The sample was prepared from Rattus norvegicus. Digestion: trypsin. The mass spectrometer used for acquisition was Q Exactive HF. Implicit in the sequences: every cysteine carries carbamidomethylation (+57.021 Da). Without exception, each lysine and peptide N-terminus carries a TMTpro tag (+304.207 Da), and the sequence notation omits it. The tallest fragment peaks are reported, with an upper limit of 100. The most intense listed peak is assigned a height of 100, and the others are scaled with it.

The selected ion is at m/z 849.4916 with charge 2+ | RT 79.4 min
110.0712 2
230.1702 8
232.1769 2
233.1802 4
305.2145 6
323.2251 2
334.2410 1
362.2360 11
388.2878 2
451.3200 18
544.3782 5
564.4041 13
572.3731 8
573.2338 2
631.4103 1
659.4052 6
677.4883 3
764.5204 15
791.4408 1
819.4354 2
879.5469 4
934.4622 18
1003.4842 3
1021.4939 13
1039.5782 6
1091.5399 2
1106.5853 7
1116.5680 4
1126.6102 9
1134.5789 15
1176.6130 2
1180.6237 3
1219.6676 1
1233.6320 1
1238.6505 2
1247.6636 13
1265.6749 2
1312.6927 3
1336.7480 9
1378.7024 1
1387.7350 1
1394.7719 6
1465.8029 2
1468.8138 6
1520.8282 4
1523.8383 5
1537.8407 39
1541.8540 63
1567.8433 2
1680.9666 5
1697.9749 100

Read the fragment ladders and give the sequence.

At charge 2+, a precursor m/z of 849.4916 gives a neutral mass of 1696.969 Da.

Reading from the C-terminal end, the y series starts at water plus a proton (19.018):
y1 451.3200: +432.3022 = K(+304.21)
y2 564.4041: +113.0841 = L/I
y3 677.4883: +113.0842 = L/I
y4 764.5204: +87.0321 = S
y5 879.5469: +115.0265 = D
y6 1039.5782: +160.0313 = C(+57.02)
y7 1126.6102: +87.0320 = S
y9 1336.7480: +210.1378 = a mass that would fit L/I + P
From the final y ion to the whole peptide (MH+): 361.23 = G with the terminal +304.21

Series: b; read from: N-terminus; start: a proton (1.007):
b1 362.2360: +361.2287 = G with the terminal +304.21
b3 572.3731: +210.1371 = a mass that would fit L/I + P
b4 659.4052: +87.0321 = S
b5 819.4354: +160.0302 = C(+57.02)
b6 934.4622: +115.0268 = D
b7 1021.4939: +87.0317 = S
b8 1134.5789: +113.0850 = L/I
b9 1247.6636: +113.0847 = L/I
Difference between MH+ less water and the last b ion: 432.30 = K(+304.21)

Result: G[210.1371 Da]SCDSLLK, incomplete where a mass is shown. L stands for leucine or isoleucine, which have the same mass.

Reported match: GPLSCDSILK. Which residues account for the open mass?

210.1371: PL, 210.137 by calculation
The peptide's calculated mass is 1696.968 Da.

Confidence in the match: 99%
Interpreted peaks:
- 451.3200: y1
- 564.4041: y2
- 677.4883: y3
- 764.5204: y4
- 879.5469: y5
- 1039.5782: y6
- 1126.6102: y7
- 1336.7480: y9
- 362.2360: b1
- 572.3731: b3
- 659.4052: b4
- 819.4354: b5
- 934.4622: b6
- 1021.4939: b7
- 1134.5789: b8
- 1247.6636: b9
- 1003.4842: b7-H2O
- 1116.5680: b8-H2O
- 334.2410: a1
- 544.3782: a3
- 631.4103: a4
- 791.4408: a5
- 1106.5853: a8
- 1219.6676: a9
- 1697.9749: p
- 573.2338: internal PLSCD
- 305.2145: tag ion